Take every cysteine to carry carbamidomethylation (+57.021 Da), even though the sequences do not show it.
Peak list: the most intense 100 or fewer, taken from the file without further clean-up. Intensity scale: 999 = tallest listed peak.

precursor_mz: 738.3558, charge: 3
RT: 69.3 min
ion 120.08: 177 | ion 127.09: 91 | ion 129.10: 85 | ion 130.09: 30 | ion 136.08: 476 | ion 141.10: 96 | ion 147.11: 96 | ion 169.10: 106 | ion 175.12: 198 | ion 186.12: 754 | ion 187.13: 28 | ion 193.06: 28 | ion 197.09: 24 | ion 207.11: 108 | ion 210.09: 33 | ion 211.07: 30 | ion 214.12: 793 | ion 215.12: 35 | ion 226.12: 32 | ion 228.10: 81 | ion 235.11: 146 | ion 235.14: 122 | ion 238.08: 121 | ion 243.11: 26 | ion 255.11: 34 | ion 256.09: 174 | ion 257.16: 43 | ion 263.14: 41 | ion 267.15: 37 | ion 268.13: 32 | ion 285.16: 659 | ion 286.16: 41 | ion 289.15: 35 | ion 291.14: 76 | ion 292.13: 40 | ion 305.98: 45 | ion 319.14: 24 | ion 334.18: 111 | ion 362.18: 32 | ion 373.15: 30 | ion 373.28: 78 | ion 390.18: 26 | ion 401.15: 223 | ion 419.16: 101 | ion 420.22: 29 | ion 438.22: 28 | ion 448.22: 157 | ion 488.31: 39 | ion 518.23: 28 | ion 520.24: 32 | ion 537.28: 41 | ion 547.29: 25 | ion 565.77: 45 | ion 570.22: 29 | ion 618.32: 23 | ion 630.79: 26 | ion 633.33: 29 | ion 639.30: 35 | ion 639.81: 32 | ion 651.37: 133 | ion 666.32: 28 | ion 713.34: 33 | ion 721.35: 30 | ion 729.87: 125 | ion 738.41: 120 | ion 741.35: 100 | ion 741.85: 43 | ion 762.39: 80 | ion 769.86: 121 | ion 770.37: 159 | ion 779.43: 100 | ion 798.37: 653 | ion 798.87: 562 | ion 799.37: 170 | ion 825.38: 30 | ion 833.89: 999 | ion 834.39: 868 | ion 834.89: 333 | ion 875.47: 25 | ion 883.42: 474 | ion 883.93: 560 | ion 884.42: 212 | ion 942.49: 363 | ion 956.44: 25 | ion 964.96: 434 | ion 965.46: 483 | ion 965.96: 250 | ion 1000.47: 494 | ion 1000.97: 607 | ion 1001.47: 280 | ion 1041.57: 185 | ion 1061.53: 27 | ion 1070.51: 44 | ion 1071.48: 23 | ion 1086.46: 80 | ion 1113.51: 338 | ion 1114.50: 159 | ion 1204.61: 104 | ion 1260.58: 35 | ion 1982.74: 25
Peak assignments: y1 at 175.12, y4 at 537.28, y5 at 666.32, y10++ at 565.77, y11++ at 639.30, y13++ at 741.35, y14++ at 769.86, y15++ at 798.37, y16++ at 833.89, y17++ at 883.42, y18++ at 964.96, y19++ at 1000.47, b2 at 214.12, b3 at 285.16, b4 at 448.22, b5 at 547.29, b6 at 618.32, y10-NH3 at 1113.51, y11-NH3++ at 630.79, y16-NH3++ at 825.38, y18-NH3++ at 956.44, b2-NH3 at 197.09, b3-H2O at 267.15, b3-NH3 at 268.13, b13-NH3 at 1260.58, a2 at 186.12, a3 at 257.16, a4 at 420.22, int. AY-CO at 207.11, int. AY at 235.11, int. YV-CO at 235.14, int. AGGG at 243.11, int. YV at 263.14, int. GGGF at 319.14, int. VAY at 334.18, imm(F) at 120.08, imm(Y) at 136.08, a2 isotope at 187.13, b2 isotope at 215.12, b3 isotope at 286.16, y13++ isotope at 741.85, y14++ isotope at 770.37, y15++ isotope at 798.87, y15++ 2nd isotope at 799.37, y16++ isotope at 834.39, y16++ 2nd isotope at 834.89, y17++ isotope at 883.93, y17++ 2nd isotope at 884.42, y18++ isotope at 965.46, y18++ 2nd isotope at 965.96, y19++ isotope at 1000.97, y19++ 2nd isotope at 1001.47
Top hit: NVAYVAGGGFFPN[Ammonia-loss]GGRENTFR (65%)
Measured neutral mass: 2212.046 Da

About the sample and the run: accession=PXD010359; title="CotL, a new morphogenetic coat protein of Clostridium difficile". Organism of origin: Clostridioides difficile 630. Conditions of this sample: strain: 630; material: spores; extract: total spore proteins, urea 8 M. The protease here was trypsin. Instrument = Q Exactive HF; fragmentation = HCD.